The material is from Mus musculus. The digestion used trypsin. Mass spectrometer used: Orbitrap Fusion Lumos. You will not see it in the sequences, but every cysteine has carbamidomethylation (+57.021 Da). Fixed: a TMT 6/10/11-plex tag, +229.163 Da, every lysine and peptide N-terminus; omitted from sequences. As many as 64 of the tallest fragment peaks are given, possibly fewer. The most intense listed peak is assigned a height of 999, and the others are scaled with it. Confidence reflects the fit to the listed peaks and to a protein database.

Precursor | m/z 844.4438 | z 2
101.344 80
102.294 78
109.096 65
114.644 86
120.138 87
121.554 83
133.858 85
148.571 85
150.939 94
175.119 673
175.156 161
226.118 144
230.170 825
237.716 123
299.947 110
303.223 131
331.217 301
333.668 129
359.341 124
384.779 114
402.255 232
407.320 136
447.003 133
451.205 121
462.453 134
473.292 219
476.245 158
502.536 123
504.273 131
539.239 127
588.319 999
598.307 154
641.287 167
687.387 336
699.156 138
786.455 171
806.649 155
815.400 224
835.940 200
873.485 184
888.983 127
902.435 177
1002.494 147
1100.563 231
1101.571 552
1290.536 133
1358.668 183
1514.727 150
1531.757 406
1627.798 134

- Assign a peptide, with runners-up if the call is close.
  TAADVVSPGANSVDR
Conf.: secure

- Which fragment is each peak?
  [(175.119, "y(1)"), (226.118, "internal PGA"), (230.170, "whole tag"), (303.223, "a(1)"), (331.217, "b(1)"), (402.255, "b(2)"), (473.292, "b(3)"), (476.245, "y(4)"), (588.319, "b(4)"), (687.387, "b(5)"), (786.455, "b(6)"), (815.400, "y(8)"), (873.485, "b(7)"), (902.435, "y(9)"), (1100.563, "y(11)")]

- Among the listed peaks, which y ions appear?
  y1, y4, y8, y9 and y11.

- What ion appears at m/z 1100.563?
  m/z 1100.563 represents y(11), namely the last 11 residues (VVSPGANSVDR), charge 1+.